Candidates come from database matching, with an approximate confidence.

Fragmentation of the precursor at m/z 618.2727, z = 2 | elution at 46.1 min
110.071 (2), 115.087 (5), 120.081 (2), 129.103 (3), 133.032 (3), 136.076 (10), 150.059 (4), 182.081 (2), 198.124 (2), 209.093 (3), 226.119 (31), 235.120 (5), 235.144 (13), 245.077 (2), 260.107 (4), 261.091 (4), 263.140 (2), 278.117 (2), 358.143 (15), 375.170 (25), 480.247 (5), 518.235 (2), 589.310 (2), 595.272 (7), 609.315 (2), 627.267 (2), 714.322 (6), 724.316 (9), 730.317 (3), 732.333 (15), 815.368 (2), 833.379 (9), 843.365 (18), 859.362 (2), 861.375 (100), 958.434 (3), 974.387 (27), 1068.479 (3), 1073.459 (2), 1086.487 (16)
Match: HPPDAVDEPQM
Confidence: 0.99
Competing matches: nothing close
Precursor error: +1.6 ppm | Taxon: Homo sapiens | Order taken from the database: H1-P2, P3-A5, V6-D7
Identified fragments:
imm(H) 110.071
y1 150.059
int(PQ-CO) 198.124
int(PQ) 226.119
b2 235.120
int(DE) 245.077
y2-H2O 260.107
y2-NH3 261.091
y2 278.117
y3-NH3 358.143
y3 375.170
int(PPDAV) 480.247
b5 518.235
int(PPDAVD) 595.272
int(PDAVDE) 627.267
b7-H2O 714.322
b7 732.333
a8 833.379
b8-H2O 843.365
b8 861.375
b9 958.434
b10-H2O 1068.479
b10 1086.487

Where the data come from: Species: Homo sapiens. Recorded for this sample: material: primary tumor tissue (large intestine); clinical group: colorectal adenocarcinoma; extract: HLA class I peptides (W6/32 immunoprecipitation). The experiment did not involve protease digestion of the sample. Recorded on Orbitrap Ascend.